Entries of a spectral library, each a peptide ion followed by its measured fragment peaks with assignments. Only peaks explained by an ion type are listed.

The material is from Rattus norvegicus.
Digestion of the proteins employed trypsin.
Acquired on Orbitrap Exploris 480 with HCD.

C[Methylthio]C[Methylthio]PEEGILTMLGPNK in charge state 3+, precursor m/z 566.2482
```text
(122.01 0.20) a_1
(129.10 0.36) y_1-H2O
(130.09 0.17) y_1-NH3
(147.11 0.34) y_1
(261.16 0.17) y_2
(271.01 0.54) a_2
(356.15 0.16) PEE internal
(358.21 0.33) y_3
(415.23 1.00) y_4
(526.25 0.19) PEEGI internal
(528.31 0.77) y_5
(639.34 0.13) PEEGIL internal
(659.35 0.52) y_6
(711.16 0.21) b_6
(760.40 0.69) y_7
(824.25 0.17) b_7
(873.49 0.27) y_8
(1172.63 0.14) y_11
```
Estimated probability: 0.99

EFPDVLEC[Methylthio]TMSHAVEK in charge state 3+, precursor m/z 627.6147
```text
(120.08 1.00) F immonium
(129.10 0.11) y_1-H2O
(130.09 0.08) y_1-NH3
(147.11 0.15) y_1
(249.12 0.92) a_2
(258.15 0.07) y_2-H2O
(259.11 0.09) b_2-H2O
(276.15 0.10) y_2
(277.12 0.14) b_2
(312.16 0.44) PDV internal
(425.24 0.10) PDVL internal
(446.26 0.08) y_4
(471.19 0.08) b_4-H2O
(526.22 0.10) y_9^2
(535.57 0.67) y_14^3
(554.29 0.09) PDVLE internal
(581.74 0.07) y_10-H2O^2
(583.32 0.08) y_5
(590.74 0.14) y_10^2
(647.28 0.29) y_11^2
(670.36 0.22) y_6
(696.82 0.15) y_12^2
(754.33 0.19) y_13^2
(801.39 0.15) y_7
(802.86 0.32) y_14^2
(902.44 0.14) y_8
(1051.44 0.30) y_9
(1180.48 0.26) y_10
(1293.56 0.20) y_11
```
Estimated probability: 0.99